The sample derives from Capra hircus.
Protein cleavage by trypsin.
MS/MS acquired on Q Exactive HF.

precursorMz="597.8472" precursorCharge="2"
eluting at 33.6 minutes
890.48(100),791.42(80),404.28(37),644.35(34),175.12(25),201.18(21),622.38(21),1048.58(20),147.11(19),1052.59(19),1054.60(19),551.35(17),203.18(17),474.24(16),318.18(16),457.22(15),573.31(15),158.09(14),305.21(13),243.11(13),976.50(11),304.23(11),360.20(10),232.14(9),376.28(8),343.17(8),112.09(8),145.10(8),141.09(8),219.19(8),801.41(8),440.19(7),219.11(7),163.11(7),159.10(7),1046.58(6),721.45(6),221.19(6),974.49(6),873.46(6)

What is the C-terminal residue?
Arginine, written R.

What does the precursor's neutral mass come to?
With 1.00728 as the proton mass, (m/z − 1.00728) × 2 = 1193.680 Da.

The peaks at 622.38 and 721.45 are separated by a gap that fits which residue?
The step is 99.07; valine (V) has residue mass 99.07 and matches it.

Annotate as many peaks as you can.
{"112.09": "imm(R-NH3)", "158.09": "y1-NH3", "175.12": "y1", "219.11": "int FA", "232.14": "y2", "243.11": "int NQ", "305.21": "cleaved tag", "318.18": "int FAV", "343.17": "y3-NH3", "360.20": "y3", "376.28": "a1", "404.28": "b1", "457.22": "y4-NH3", "474.24": "y4", "551.35": "b2", "573.31": "y5", "622.38": "b3", "644.35": "y6", "721.45": "b4", "791.42": "y7"}

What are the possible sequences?
(itraq8)-VFAVNQGR (prob. 0.99)

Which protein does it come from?
Fibronectin (FN1, A0A8C2PDG4), residues 1019 to 1026.

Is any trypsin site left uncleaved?
Count: 0.